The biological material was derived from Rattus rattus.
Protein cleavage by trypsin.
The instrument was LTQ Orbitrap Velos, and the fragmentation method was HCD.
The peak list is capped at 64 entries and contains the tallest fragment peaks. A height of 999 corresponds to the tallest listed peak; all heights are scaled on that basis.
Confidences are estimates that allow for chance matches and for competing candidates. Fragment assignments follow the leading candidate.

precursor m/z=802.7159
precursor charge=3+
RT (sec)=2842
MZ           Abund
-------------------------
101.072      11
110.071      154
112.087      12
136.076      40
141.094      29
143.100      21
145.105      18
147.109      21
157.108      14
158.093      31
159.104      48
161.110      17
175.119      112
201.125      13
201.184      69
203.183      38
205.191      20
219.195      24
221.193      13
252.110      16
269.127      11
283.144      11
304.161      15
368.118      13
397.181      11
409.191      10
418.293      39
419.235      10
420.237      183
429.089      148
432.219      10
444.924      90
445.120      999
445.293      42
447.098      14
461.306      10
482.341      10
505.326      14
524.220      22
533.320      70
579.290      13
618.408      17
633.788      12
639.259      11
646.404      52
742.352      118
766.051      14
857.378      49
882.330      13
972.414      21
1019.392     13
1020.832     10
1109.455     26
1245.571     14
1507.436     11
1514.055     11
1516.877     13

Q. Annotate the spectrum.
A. 175.119 y1, 304.161 y2, 432.219 y3, 579.290 y4, 742.352 y5, 857.378 y6, 972.414 y7, 1109.455 y8, 420.237 b1, 533.320 b2, 646.404 b3, 157.108 y1-18, 158.093 y1-17, 505.326 a2, 618.408 a3, 368.118 int HDD, 409.191 int DRH, 524.220 int DRHD, 101.072 immonium Q, 110.071 immonium H, 112.087 immonium R-17, 136.076 immonium Y

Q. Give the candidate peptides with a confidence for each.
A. [+304.2054]-DLLHNEDRHDDYFQER
Certainty: high, 99%

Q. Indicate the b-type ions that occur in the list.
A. b1, b2 and b3.

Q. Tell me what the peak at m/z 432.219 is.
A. The ion observed at m/z 432.219 is y3. It represents the last 3 residues (QER), charge 1+.